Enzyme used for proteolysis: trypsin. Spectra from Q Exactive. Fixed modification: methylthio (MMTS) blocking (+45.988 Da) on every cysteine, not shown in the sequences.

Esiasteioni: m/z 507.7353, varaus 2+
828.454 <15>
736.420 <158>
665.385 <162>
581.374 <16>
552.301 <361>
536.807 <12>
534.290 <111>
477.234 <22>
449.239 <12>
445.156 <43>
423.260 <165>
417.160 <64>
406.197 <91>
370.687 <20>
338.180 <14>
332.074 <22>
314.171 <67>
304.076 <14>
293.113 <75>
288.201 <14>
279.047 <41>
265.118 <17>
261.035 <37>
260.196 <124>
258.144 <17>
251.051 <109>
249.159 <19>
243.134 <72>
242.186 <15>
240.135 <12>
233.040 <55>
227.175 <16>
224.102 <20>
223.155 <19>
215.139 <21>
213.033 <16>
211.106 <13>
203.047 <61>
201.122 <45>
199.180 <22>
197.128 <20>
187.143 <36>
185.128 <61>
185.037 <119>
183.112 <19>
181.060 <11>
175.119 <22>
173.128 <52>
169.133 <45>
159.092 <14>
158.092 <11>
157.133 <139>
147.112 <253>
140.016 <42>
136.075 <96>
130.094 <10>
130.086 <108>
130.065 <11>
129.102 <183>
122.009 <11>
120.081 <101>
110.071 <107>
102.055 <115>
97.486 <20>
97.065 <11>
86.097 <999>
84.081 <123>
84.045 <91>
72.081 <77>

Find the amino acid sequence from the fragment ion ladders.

For precursor m/z 507.7353 and charge 2+: neutral mass 1013.456 Da.

Take water plus a proton (19.018) as the start and read the y series from the C-terminus:
y1 147.112: +128.094 = K
y2 260.196: +113.084 = L/I
y3 423.260: +163.064 = Y
y4 552.301: +129.041 = E
y5 665.385: +113.084 = L/I
y6 736.420: +71.035 = A
Delta mass, final y ion to intact peptide (MH+): 278.04 = a gap consistent with C(+45.99) + E

The steps fix <gap 278.04>ALEYLK, where a mass stands for residues that they leave open. L = Leu or Ile.

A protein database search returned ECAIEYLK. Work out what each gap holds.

EC(mmts) weighs 278.039, for the gap of 278.04.
Calculated mass 1013.456 Da; observed 1013.456 Da.

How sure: firm
Fragment annotation: 147.11 y1 +K, 260.20 y2 +L, 423.26 y3 +Y, 552.30 y4 +E, 665.39 y5 +I, 736.42 y6 +A, 279.05 b2 +EC, 129.10 y1-H2O, 130.09 y1-NH3, 242.19 y2-H2O, 534.29 y4-H2O, 261.04 b2-H2O, 332.07 b3-H2O, 445.16 b4-H2O, 102.06 a1, 251.05 a2, 157.13 int(AI-CO), 185.13 int(AI), 215.14 int(IE-CO), 243.13 int(IE), 265.12 int(EY-CO), 293.11 int(EY), 314.17 int(AIE), 406.20 int(IEY), 477.23 int(AIEY), 84.05 Imm-E-H2O, 84.08 Imm-K-NH3, 86.10 Imm-L/I, 136.08 Imm-Y